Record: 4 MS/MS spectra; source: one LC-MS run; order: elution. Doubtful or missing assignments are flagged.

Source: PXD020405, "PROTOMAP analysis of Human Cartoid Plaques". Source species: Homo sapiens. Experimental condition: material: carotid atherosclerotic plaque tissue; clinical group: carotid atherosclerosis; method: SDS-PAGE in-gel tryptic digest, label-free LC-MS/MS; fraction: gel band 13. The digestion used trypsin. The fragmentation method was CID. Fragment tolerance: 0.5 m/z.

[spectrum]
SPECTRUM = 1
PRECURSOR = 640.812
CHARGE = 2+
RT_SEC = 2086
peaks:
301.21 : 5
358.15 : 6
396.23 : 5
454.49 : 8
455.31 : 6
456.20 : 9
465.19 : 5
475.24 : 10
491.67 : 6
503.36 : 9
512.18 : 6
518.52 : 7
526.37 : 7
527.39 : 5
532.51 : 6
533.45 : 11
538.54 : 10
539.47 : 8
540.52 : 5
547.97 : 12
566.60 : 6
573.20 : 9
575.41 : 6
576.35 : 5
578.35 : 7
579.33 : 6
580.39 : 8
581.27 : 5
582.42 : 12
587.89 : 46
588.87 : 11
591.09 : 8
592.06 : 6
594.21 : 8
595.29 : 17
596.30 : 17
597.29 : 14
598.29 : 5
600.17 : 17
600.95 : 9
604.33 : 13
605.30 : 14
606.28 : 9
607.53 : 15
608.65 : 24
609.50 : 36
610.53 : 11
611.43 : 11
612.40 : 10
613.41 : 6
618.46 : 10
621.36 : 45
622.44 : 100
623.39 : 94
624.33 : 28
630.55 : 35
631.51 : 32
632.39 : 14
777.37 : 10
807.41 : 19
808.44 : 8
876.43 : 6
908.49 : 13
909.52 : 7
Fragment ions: none
Hits: unknown

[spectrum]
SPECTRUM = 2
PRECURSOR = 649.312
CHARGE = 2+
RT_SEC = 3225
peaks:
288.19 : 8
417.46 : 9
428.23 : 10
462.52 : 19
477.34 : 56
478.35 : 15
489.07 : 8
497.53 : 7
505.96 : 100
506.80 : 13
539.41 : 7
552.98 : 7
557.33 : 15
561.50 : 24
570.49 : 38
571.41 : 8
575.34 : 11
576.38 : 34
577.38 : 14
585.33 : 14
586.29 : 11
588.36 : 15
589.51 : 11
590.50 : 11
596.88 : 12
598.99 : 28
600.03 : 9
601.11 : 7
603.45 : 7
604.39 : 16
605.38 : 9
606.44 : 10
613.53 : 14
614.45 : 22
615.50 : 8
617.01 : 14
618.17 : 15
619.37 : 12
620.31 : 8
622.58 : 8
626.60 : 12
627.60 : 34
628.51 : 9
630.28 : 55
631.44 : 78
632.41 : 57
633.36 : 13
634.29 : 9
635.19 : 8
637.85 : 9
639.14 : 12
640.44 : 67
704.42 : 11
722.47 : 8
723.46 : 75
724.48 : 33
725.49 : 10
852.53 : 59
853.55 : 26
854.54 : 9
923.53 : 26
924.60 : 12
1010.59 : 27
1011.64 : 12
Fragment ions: 477.34 y3, 576.38 y4, 723.46 y5, 852.53 y6, 923.53 y7, 462.52 y7^2, 1010.59 y8, 505.96 y8^2, 570.49 y9^2, 598.99 y10^2, 288.19 b3, 575.34 b6, 722.47 b7, 428.23 b5-H2O, 557.33 b6-H2O, 704.42 b7-H2O, 640.44 precursor-H2O^2, 478.35 y3 isotope, 577.38 y4 isotope, 724.48 y5 isotope, 853.55 y6 isotope, 924.60 y7 isotope, 1011.64 y8 isotope
Hits:
#1 TGESAEFVC[+71.0371]KR - 70%

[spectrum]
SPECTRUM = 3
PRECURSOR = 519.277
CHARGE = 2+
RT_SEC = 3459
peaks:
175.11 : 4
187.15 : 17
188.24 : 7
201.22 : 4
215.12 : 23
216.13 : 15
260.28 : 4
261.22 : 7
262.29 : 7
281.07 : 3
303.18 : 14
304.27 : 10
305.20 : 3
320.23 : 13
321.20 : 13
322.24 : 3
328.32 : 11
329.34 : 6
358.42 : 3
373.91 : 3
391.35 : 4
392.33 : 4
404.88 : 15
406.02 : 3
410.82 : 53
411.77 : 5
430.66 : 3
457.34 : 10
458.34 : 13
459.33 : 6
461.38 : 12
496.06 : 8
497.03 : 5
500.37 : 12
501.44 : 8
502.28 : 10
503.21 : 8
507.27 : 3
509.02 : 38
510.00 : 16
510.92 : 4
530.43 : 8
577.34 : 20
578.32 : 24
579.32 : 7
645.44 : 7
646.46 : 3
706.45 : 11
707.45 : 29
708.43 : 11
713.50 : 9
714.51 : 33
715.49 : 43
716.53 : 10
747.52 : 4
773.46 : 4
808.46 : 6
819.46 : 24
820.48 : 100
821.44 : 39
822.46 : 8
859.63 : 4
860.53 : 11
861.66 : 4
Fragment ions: 175.11 y1, 303.18 y2, 530.43 y5, 645.44 y6, 808.46 y7, 404.88 y7^2, 461.38 y8^2, 507.27 b4, 578.32 b5, 201.22 a2, 579.32 b5 isotope, 646.46 y6 isotope
Hits:
#1 DLYDAGVKR via the M+1 peak - 85%

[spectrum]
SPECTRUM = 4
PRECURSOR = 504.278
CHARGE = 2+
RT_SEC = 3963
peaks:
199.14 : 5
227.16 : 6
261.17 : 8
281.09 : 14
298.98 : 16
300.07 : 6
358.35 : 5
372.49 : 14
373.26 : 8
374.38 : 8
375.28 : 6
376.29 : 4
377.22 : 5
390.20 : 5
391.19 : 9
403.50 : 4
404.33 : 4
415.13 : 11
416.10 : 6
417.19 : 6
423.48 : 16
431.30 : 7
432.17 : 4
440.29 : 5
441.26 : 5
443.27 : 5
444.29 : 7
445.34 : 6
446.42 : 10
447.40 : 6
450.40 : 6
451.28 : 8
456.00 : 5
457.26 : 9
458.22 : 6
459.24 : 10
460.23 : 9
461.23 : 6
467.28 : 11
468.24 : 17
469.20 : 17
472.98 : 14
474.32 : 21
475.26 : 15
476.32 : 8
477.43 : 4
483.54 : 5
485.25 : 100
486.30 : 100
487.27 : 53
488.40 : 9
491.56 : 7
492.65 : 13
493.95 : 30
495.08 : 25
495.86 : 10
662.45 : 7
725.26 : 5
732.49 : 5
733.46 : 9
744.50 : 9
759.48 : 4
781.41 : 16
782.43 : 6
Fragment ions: 391.19 y3, 781.41 y6, 227.16 b2, 374.38 b3, 732.49 b6, 443.27 b4-H2O, 199.14 a2, 782.43 y6 isotope
Hits:
#1 IIFSRDEK - 80%